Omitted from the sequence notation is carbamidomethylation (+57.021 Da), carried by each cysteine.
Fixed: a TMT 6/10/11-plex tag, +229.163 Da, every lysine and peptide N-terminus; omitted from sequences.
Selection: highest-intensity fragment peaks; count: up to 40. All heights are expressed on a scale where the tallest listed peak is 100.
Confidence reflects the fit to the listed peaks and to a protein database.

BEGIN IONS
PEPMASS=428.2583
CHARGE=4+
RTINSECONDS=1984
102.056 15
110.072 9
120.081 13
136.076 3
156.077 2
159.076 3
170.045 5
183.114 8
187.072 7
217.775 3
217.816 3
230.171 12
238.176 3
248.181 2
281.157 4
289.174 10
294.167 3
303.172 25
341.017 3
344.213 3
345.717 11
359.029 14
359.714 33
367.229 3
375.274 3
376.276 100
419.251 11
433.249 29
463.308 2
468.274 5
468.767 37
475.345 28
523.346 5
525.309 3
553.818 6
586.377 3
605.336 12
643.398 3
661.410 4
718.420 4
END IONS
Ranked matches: {"HTHLFALGEVK": "99%"}
Mods: only the fixed ones
Precursor error: +0.6 ppm
Intensity explained: 80%
Cleavages seen: 10 of 10
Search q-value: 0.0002
Residues whose order the peaks leave open: none
Peaks accounted for: 376.276 is y_1, 475.345 is y_2, 238.176 is y_2²⁺, 661.410 is y_4, 367.229 is b_1, 468.274 is b_2, 605.336 is b_3, 303.172 is b_3²⁺, 718.420 is b_4, 359.714 is b_4²⁺, 433.249 is b_5²⁺, 468.767 is b_6²⁺, 525.309 is b_7²⁺, 553.818 is b_8²⁺, 586.377 is y_3-H2O, 643.398 is y_4-H2O, 294.167 is b_3-H2O²⁺, 159.076 is internal-GE-CO, 187.072 is internal-GE, 102.056 is immonium E, 110.072 is immonium H, 120.081 is immonium F, 230.171 is cleaved tag

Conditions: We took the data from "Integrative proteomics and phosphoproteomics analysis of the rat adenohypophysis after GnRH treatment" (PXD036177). Biological source: Rattus norvegicus. The proteins had been digested by trypsin. These are HCD spectra acquired on Q Exactive HF.